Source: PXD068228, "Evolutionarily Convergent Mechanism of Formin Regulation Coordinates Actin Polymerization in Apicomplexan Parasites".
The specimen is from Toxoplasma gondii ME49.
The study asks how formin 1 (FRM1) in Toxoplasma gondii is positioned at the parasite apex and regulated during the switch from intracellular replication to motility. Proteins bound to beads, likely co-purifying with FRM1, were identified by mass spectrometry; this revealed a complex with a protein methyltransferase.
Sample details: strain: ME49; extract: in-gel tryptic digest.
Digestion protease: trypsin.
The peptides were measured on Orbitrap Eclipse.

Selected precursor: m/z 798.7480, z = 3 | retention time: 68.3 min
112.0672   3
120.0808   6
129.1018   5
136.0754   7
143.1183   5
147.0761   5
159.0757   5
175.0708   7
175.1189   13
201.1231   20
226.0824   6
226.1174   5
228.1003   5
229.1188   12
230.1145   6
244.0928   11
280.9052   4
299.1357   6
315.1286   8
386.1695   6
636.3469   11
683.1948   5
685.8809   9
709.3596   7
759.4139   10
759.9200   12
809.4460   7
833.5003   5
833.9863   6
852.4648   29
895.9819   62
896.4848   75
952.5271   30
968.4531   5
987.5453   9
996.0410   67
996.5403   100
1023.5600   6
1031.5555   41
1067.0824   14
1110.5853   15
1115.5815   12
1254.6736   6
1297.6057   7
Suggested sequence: SSSAASLSSVFVRPSSAQASQLAR
Confidence in the match: 99%
Also possible: none found
PTMs: none | Molecular formula: C100H168N32O36 | Theoretical neutral mass: 2393.2299 Da | Matched intensity: 84% | Cleavages seen: 12 of 23 | From protein: Uncharacterized protein (TGME49_292975, A0A125YQR9) | Residues: 334-357 | Taxon: Toxoplasma gondii | Residues whose order the peaks leave open: S9-V10, P14-A23
Peak annotations: {"imm(F)": 120.08, "a2": 147.08, "internal SA": 159.08, "b2": 175.07, "y1": 175.12, "internal SL": 201.12, "internal SAA": 230.11, "b3-H2O": 244.09, "b4-H2O": 315.13, "b5-H2O": 386.17, "y12(2+)": 636.35, "y13(2+)": 685.88, "y14(2+)": 759.41, "y14(2+)+i": 759.92, "y16(2+)": 852.46, "y17(2+)": 895.98, "y17(2+)+i": 896.48, "y18(2+)": 952.53, "y19(2+)": 996.04, "y19(2+)+i": 996.54, "y20(2+)": 1031.56, "y21(2+)": 1067.08, "b23(2+)": 1110.59, "y11": 1115.58, "y12-NH3": 1254.67}